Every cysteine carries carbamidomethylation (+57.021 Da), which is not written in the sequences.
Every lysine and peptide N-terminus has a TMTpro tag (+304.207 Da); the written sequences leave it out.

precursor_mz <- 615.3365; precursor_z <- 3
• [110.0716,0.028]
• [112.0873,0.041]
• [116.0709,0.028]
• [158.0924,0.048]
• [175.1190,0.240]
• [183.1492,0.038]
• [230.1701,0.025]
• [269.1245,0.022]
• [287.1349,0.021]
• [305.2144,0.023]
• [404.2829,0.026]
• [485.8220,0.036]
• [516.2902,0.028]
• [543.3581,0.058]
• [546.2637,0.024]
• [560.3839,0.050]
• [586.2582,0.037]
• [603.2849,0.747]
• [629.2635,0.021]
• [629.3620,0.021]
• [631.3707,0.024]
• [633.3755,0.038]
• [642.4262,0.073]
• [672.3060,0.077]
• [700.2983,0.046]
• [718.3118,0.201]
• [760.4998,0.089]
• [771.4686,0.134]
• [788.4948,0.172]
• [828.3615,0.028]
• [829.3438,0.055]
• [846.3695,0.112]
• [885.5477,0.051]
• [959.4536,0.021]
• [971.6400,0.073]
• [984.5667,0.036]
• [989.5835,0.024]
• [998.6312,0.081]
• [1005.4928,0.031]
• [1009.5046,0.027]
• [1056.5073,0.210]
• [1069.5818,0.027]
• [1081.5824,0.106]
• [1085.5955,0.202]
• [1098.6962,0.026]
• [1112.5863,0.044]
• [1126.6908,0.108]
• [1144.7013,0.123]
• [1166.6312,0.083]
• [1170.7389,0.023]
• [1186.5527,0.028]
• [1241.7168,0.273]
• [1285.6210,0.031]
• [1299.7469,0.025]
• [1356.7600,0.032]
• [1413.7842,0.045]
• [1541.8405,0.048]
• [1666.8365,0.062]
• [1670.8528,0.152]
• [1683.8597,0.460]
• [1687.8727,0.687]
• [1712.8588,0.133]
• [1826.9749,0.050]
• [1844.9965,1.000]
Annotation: 175.1190 [y1], 546.2637 [y5], 603.2849 [y6], 718.3118 [y7], 846.3695 [y8], 959.4536 [y9], 1056.5073 [y10], 404.2829 [b1], 560.3839 [b2], 788.4948 [b4], 885.5477 [b5], 998.6312 [b6], 1126.6908 [b7], 1241.7168 [b8], 158.0924 [y1-NH3], 287.1349 [y2-NH3], 586.2582 [y6-NH3], 700.2983 [y7-H2O], 828.3615 [y8-H2O], 829.3438 [y8-NH3], 543.3581 [b2-NH3], 642.4262 [b3-NH3], 771.4686 [b4-NH3], 760.4998 [a4], 1098.6962 [a7], 112.0873 [immonium R-NH3], 305.2144 [cleaved tag]
Top hit: VRVEPIQN[Deamidated]GGGQER (near certain)
PTMs: deamidation on N8; Elemental formula: C71[13C]7H131N23[15N]2O26; Theoretical neutral mass: 1842.9873 Da; Error: +0.2 ppm; Intensity explained: 43%; Bonds covered: 9 of 13; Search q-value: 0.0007; Source protein: Cysteine desulfurase (NFS1, A0A9F2WFV5); Residues: 261-274; Observed mass: 1842.988 Da

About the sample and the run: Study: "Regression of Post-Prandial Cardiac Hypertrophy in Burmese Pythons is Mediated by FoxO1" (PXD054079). Sample organism: Python bivittatus. Recorded for this sample: material: heart ventricle tissue; mixed: pooled feeding timepoints (TMT multiplex). Enzymatic digestion was performed using trypsin. Measured on Q Exactive HF-X. Multiply charged fragments may be listed at their singly charged m/z, since the data were charge-deconvoluted.